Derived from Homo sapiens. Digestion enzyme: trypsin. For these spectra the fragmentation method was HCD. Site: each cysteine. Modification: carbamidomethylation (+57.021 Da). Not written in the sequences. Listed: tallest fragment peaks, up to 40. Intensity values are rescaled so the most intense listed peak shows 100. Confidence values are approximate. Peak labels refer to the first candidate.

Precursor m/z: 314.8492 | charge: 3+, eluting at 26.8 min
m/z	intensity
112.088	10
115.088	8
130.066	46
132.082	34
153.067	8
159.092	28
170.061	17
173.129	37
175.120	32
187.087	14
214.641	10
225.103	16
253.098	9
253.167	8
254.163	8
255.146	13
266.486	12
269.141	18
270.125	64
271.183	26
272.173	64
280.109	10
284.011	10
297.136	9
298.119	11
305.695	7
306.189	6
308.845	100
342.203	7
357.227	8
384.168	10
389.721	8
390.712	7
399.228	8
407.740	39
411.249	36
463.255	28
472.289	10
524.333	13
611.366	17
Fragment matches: p-H2O^3+ at 308.85, y2 at 272.17, y6^2+ at 407.74, y3-NH3 at 411.25, y1 at 175.12, W immonium at 159.09, y4^2+ at 271.18, y5-NH3 at 611.37, y4-NH3 at 524.33, y2-NH3 at 255.15, b2-NH3 at 298.12, y3^2+ at 214.64, b3-H2O at 384.17, R-NH3 immonium at 112.09, b2-H2O at 297.14, int SLR at 357.23, y2-H2O at 254.16, y6-NH3^2+ at 399.23, y5-H2O^2+ at 305.70, y5-NH3^2+ at 306.19
ID: QWSLRPR [99%]
Monoisotopic mass: 941.5195 Da | Error: +6.6 ppm | Protein: Protein RD3 (RD3, Q7Z3Z2) | Position in protein: 141-147 | Order not shown by the fragments: W2-S3